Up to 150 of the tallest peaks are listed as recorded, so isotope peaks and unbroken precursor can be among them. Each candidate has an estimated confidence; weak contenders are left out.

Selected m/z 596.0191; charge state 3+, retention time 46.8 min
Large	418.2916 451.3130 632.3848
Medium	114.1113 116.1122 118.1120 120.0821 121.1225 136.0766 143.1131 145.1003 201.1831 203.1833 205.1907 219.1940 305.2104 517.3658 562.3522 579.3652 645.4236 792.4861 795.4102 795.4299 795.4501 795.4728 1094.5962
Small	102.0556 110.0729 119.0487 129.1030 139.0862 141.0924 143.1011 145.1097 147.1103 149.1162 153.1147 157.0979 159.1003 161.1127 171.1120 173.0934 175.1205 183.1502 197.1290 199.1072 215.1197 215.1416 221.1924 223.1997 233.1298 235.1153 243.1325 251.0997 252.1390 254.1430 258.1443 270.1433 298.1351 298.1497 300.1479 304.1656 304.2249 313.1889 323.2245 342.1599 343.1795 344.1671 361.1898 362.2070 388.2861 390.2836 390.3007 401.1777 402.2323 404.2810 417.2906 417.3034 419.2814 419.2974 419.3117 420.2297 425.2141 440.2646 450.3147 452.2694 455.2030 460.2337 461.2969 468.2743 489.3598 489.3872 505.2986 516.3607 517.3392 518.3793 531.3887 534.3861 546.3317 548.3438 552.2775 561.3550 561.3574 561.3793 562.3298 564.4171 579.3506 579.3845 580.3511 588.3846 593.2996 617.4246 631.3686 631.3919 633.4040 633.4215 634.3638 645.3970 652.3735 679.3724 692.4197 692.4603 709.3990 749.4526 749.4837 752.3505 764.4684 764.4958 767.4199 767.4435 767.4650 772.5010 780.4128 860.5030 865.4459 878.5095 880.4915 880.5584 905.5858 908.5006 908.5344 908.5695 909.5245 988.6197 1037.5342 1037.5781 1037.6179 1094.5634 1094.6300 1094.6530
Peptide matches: {"(itraq8)-LVDYLEGIQK(itraq8)": "99%"}
Theoretical neutral mass: 1785.0498 Da
Precursor error: -8.0 ppm
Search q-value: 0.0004
From protein: Cytochrome c oxidase assembly factor 7 (COA7, A0ABI7Z686)
Position in protein: 40-49
Protein's organism: Felis catus
Neutral mass: 1785.035 Da
Interpreted peaks: 451.31 y1; 579.38 y2; 692.46 y3; 749.48 y4; 878.51 y5; 418.29 b1; 517.37 b2; 632.38 b3; 795.45 b4; 908.53 b5; 1037.58 b6; 1094.60 b7; 562.35 y2-NH3; 860.50 y5-H2O; 390.30 a1; 489.36 a2; 171.11 internal-GI; 243.13 internal-LE; 102.06 imm. E; 136.08 imm. Y; 305.21 whole tag; 114.11 reporter; 116.11 reporter; 118.11 reporter; 121.12 reporter; 419.30 b1 isotope

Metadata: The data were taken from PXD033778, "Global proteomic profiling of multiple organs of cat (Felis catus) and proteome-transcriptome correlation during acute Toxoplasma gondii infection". Organism: Felis catus. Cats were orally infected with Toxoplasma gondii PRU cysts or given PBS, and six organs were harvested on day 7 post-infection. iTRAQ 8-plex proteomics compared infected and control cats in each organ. Recorded for this sample: time: 7 days post-infection. Digestion protease: trypsin. Analysis was carried out on TripleTOF 5600.